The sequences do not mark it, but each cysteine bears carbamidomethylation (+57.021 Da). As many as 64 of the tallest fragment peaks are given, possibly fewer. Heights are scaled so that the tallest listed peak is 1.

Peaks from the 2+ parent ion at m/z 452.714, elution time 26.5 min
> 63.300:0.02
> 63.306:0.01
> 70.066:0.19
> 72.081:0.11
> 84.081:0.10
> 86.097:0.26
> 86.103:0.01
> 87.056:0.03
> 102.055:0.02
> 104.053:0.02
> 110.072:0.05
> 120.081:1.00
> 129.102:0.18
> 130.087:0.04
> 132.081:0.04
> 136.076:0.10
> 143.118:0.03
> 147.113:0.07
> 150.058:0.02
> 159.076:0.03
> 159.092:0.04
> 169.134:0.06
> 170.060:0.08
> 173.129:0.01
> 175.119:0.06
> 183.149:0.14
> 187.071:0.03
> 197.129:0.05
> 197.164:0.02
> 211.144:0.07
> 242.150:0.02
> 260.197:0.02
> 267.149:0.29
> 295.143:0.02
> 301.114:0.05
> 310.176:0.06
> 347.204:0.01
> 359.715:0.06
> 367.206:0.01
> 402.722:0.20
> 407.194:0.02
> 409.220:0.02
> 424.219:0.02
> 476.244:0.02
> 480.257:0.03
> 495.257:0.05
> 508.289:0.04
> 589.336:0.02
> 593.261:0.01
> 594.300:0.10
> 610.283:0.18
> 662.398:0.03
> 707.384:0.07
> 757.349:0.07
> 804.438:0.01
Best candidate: FFDANYK
Chance of being right: 0.99
Elemental formula: C44H57N9O12; Calculated monoisotopic mass: 903.4127 Da; Share of listed intensity explained: 54%; Cleavages seen: 6 of 6; Protein match: Microtubule-associated protein RP/EB family member 1 (PSYICH_LOCUS1335, A0A9P0CF06); Location: 114-120; Precursor neutral mass: 903.413 Da
What each peak is: 147.113 (y1), 310.176 (y2), 424.219 (y3), 495.257 (y4), 610.283 (y5), 757.349 (y6), 295.143 (b2), 129.102 (y1-H2O), 130.087 (y1-NH3), 407.194 (y3-NH3), 593.261 (y5-NH3), 267.149 (a2), 159.076 (internal DA-CO), 187.071 (internal DA), 301.114 (internal DAN), 84.081 (Imm-K-NH3), 87.056 (Imm-N), 120.081 (Imm-F), 136.076 (Imm-Y)

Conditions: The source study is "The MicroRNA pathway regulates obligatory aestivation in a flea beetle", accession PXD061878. Sampled organism(s): Psylliodes chrysocephalus. Sample conditions: material: whole body, adult females (pool of 4). The digesting enzyme was trypsin. Mass spectrometer: Q Exactive. Fragmentation method: HCD.